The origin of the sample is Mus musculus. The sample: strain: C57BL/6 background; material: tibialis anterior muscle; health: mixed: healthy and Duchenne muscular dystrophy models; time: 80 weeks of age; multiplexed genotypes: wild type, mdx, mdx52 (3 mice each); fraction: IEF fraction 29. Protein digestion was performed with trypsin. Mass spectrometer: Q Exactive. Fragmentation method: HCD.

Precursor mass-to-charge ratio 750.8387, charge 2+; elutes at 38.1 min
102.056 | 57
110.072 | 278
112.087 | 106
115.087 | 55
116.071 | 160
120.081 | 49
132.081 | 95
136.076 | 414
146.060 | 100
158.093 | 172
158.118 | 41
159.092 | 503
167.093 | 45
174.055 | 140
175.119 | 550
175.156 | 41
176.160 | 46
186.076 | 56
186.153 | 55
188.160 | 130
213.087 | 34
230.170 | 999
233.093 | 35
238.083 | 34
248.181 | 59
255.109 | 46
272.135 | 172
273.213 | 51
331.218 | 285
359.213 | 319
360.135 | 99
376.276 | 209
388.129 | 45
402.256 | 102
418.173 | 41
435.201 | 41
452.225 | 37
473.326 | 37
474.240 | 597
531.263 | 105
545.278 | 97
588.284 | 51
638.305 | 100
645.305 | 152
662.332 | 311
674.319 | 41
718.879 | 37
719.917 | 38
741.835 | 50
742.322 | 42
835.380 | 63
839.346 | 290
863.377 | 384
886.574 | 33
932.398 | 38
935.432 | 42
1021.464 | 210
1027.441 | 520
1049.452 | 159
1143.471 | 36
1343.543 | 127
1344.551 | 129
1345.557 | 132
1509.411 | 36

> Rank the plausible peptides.
1. (+229.16)-EDGGGW(+31.99)WYNR	90%

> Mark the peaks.
Imm-E at 102.056, Imm-R-NH3 at 112.087, Imm-Y at 136.076, y1-NH3 at 158.093, Imm-W at 159.092, y1 at 175.119, cleaved tag at 230.170, y2-NH3 at 272.135, a1 at 331.218, b1 at 359.213, y3-NH3 at 435.201, y3 at 452.225, b2 at 474.240, b3 at 531.263, b4 at 588.284, y4 at 638.305, b5 at 645.305, prec-H2O 2+ at 741.835, prec-NH3 2+ at 742.322, a6 at 835.380, y5-NH3 at 839.346, b6 at 863.377, a7 at 1021.464, y8 at 1027.441, b7 at 1049.452

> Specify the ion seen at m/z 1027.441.
Peak at m/z 1027.441, assigned y8: the last 8 residues (GGGWWYNR), charge 1+.